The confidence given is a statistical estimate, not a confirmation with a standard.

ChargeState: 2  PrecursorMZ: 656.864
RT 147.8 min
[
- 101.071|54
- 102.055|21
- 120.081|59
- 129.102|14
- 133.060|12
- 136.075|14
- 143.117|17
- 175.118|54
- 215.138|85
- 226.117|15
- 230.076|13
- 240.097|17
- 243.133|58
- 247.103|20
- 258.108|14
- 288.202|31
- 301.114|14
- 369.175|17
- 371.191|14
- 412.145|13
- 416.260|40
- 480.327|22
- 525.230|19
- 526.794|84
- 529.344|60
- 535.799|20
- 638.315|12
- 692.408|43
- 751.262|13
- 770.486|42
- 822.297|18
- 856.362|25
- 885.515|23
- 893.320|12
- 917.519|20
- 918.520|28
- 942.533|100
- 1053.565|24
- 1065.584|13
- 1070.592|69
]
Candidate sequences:
  LEQGDLQLQIR, firm, 99%
Mods: none
Bond coverage: 8 of 10
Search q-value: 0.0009
Precursor neutral mass: 1311.713 Da
Order not fixed by the main ion series: L1-E2, L6-Q7
Explained peaks: 942.533: y8 | 215.138: a2 | 526.794: y9-H2O²⁺ | 1070.592: y9 | 529.344: y4 | 243.133: b2 | 101.071: imm. Q | 175.118: y1 | 770.486: y6 | 416.260: y3 | 288.202: y2 | 1053.565: y9-NH3 | 885.515: y7 | 102.055: imm. E | 535.799: y9²⁺ | 525.230: b5-H2O | 240.097: internal EQ-H2O | 371.191: b3 | 301.114: internal QGD | 258.108: internal EQ | 638.315: b6-H2O

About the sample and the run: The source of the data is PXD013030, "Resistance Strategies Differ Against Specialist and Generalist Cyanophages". Sample details: organism: Synechococcus; treatment: cyanophage infection. Proteolysis was carried out with trypsin. Instrument used: Q Exactive. Fragmentation used: HCD.